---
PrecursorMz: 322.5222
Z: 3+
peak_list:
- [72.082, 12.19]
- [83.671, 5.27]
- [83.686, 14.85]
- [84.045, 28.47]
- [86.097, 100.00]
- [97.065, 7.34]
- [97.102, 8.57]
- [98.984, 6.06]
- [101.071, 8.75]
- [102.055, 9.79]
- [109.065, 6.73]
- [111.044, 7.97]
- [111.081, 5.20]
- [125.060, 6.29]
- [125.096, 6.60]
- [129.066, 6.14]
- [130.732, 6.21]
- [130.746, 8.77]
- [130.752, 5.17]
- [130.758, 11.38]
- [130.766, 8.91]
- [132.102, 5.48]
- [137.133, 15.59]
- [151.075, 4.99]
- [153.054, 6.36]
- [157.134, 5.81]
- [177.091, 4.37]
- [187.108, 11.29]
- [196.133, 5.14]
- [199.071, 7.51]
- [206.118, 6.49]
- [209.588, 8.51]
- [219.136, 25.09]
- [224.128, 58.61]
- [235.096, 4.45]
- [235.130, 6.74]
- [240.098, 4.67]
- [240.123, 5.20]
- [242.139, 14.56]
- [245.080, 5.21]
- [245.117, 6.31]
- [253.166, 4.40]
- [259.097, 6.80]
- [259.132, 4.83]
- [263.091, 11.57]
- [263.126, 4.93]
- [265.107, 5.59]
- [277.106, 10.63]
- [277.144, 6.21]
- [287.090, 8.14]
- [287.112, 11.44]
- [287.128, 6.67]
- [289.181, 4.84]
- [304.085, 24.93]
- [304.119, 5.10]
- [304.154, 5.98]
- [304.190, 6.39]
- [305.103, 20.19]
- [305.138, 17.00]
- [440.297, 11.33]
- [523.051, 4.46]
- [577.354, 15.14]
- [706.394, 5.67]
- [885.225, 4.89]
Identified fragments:
72.082,immonium V
84.045,immonium E-H2O
86.097,immonium L/I
101.071,immonium Q
102.055,immonium E
132.102,y1
253.166,b2-NH3
289.181,b5++
440.297,b4
577.354,b5
706.394,b6
Best match: LRAVHEQL
Probability: 0.95
Modifications: none; Precursor mass error: -0.7 ppm; Explained intensity: 29%; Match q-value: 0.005; Source protein: Bromodomain-containing protein 2 (BRD2, P25440); Taxon: Homo sapiens; Observed mass: 964.545 Da; Residues the ladder does not order: L1-V4

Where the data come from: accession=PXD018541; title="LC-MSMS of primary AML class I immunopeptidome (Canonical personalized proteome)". The analysed material came from Homo sapiens. Recorded for this sample: material: leukemic blasts; clinical group: acute myeloid leukemia; extract: MHC class I peptides. No protease was added before measurement. MS used: Q Exactive HF.